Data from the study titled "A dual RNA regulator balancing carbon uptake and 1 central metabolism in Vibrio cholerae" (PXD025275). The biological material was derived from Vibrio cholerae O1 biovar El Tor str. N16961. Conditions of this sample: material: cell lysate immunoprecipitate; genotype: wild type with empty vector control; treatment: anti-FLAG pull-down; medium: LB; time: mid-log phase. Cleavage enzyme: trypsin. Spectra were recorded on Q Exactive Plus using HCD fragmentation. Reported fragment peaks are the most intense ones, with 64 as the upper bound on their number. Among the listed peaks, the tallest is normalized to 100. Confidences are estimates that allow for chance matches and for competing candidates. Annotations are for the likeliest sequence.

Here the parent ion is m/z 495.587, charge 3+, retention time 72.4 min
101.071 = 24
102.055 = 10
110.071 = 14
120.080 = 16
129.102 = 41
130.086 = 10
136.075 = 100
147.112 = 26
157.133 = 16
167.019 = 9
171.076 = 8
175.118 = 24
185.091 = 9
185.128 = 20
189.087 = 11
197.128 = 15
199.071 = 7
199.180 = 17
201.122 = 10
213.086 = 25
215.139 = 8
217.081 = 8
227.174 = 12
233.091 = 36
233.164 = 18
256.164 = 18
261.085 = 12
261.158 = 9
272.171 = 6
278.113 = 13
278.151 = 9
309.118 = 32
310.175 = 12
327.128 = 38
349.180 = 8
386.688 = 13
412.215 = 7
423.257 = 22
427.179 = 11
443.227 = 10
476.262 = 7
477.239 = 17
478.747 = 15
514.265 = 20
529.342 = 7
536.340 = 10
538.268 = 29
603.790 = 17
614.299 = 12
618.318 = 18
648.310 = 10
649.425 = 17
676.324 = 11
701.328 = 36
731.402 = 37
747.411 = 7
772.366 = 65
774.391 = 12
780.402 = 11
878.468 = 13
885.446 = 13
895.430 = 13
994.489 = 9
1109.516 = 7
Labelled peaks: 101.071 -> imm(Q), 102.055 -> a1, 110.071 -> imm(H), 175.118 -> y1, 189.087 -> a2, 199.071 -> b2-H2O, 217.081 -> b2, 256.164 -> int IAA, 327.128 -> b3-H2O, 349.180 -> y3, 386.688 -> y7 2+, 443.227 -> y8 2+, 477.239 -> y4, 478.747 -> y9 2+, 514.265 -> y10 2+, 603.790 -> b12-NH3 2+, 614.299 -> y5, 701.328 -> y6, 772.366 -> y7, 885.446 -> y8
Best candidate: ESQIAAIASHQSSR
Probability: 0.99
Elemental formula: C60H101N21O23; Theoretical neutral mass: 1483.7379 Da; Explained intensity: 34%; Backbone bonds with an ion: 10 of 13; Observed mass: 1483.739 Da